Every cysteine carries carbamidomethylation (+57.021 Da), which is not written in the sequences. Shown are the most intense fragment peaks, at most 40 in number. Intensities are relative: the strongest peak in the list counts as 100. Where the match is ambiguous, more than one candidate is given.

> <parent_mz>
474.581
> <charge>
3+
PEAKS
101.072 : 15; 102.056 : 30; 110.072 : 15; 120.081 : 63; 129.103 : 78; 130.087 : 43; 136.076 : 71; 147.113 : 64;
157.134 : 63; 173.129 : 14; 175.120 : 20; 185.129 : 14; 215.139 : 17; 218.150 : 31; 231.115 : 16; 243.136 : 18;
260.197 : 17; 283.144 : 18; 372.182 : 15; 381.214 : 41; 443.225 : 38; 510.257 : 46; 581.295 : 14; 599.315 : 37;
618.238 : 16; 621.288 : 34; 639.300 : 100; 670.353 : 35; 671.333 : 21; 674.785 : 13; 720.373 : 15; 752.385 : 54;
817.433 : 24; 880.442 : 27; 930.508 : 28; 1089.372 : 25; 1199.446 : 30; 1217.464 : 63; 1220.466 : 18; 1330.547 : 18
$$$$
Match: NKEAVGALQ(+0.98)EYAK [very high, 99%]
Backbone bonds with an ion: 9 of 12
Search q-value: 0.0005
Source protein: Kinesin-like protein (Tb10.61.1750, Q388B7)
Neutral mass: 1420.721 Da
Order not fixed by the main ion series: N1-A4
Matched peaks:
imm E: 102.056
y1-H2O: 129.103
y1-NH3: 130.087
imm Y: 136.076
y1: 147.113
int(AL-CO): 157.134
int(AL): 185.129
int(LQ(+0.98)-CO): 215.139
y2: 218.150
int(LQ(+0.98)): 243.136
y3: 381.214
b4: 443.225
y4: 510.257
b6: 599.315
y5-H2O: 621.288
y5: 639.300
b7: 670.353
y6: 752.385
y8: 880.442

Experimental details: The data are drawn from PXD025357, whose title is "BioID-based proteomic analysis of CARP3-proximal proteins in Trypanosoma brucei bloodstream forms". Organism(s): Trypanosoma brucei. Experimental condition: material: cells; time: bloodstream form. Digest: trypsin. Instrument: Q Exactive. Charge deconvolution was applied to those fragments whose charge was readable.